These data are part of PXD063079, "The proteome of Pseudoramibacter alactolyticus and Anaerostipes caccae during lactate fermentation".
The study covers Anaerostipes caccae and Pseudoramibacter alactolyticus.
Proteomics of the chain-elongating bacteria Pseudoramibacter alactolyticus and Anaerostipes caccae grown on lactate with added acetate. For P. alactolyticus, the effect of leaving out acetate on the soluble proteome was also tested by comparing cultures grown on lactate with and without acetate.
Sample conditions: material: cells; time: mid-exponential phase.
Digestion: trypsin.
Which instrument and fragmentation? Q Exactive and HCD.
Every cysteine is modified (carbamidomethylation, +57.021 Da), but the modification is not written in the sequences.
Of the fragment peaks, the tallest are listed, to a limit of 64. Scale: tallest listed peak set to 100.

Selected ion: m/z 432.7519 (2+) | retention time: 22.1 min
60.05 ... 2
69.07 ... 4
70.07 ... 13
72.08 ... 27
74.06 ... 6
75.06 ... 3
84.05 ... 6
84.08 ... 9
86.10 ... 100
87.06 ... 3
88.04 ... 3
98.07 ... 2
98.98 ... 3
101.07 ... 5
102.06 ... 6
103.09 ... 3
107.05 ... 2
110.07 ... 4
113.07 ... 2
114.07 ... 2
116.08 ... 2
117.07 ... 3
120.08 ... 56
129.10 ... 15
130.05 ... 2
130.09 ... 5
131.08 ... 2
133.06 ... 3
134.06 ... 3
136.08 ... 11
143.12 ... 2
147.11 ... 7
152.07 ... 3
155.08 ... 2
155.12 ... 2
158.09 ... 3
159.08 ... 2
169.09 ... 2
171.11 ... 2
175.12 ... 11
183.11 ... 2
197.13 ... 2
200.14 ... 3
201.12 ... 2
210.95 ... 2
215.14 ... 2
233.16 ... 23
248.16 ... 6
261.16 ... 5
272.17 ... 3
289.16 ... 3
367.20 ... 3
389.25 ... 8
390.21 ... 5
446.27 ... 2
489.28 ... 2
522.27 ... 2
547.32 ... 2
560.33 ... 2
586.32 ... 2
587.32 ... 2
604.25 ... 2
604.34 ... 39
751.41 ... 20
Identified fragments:
* 86.10 = Imm-L/I
* 120.08 = Imm-F
* 604.34 = y6
* 233.16 = a2
* 751.41 = y7
* 175.12 = y1
* 389.25 = y3
* 74.06 = Imm-T
* 261.16 = b2
* 158.09 = y1-NH3
* 367.20 = y7-H2O^2
* 446.27 = y4
* 159.08 = int(GT)
* 587.32 = y6-NH3
* 215.14 = int(TI)
* 586.32 = y6-H2O
* 197.13 = int(TI-H2O)
* 547.32 = y5
* 131.08 = int(GT-CO)
Shortlist:
  IFGTGTIR - 99%
Precursor mass error: +3.2 ppm | Protein match: YdbS-like PH domain-containing protein (ANACAC_01701, B0MDQ8) | Position in protein: 64-71 | Taxon: Anaerostipes caccae | Observed mass: 863.489 Da | Order taken from the database: T6-I7